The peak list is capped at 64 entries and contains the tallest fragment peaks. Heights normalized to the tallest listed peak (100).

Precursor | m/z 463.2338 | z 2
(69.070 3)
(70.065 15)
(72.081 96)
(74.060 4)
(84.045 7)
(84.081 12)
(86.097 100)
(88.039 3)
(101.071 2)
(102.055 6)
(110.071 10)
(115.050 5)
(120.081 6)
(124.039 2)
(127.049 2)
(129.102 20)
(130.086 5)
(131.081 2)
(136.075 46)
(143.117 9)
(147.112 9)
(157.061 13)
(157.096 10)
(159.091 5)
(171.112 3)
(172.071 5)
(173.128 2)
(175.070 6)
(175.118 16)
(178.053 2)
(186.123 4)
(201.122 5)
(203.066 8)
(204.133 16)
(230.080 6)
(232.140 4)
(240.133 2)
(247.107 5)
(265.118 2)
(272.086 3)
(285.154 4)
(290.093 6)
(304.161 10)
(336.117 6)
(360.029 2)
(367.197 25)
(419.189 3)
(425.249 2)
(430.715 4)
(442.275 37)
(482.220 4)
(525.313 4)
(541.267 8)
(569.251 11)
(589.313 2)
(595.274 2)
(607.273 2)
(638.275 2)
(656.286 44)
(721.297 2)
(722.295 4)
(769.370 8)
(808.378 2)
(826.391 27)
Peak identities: 147.112 is y1; 204.133 is y2; 367.197 is y3; 482.220 is y4; 569.251 is y5; 656.286 is y6; 769.370 is y7; 826.391 is y8; 157.096 is b2; 130.086 is y1-NH3; 186.123 is y2-H2O; 638.275 is y6-H2O; 808.378 is y8-H2O; 129.102 is a2; 143.117 is int. GI-CO; 157.061 is int. SS-H2O; 171.112 is int. GI; 173.128 is int. IS-CO; 175.070 is int. SS; 201.122 is int. IS; 203.066 is int. SD; 336.117 is int. DYG; 72.081 is imm V; 84.081 is imm K-NH3; 86.097 is imm L/I; 88.039 is imm D; 136.075 is imm Y
Plausible peptides:
#1 VGISSDYGK, probability 99%
Molecular formula: C40H64N10O15 | Precursor error: -2.4 ppm | Bond coverage: 8 of 8 | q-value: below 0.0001 | Observed mass: 924.453 Da | Order not shown by the fragments: none

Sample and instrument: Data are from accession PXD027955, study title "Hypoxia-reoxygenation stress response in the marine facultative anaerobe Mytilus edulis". The sample derives from Mytilus edulis. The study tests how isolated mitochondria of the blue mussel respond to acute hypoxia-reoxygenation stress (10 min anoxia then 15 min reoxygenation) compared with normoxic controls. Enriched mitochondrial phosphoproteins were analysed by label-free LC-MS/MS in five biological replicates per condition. Conditions of this sample: material: digestive gland mitochondria; extract: phosphoprotein enrichment; treatment: normoxic control. enzyme=trypsin. The instrument was Q Exactive.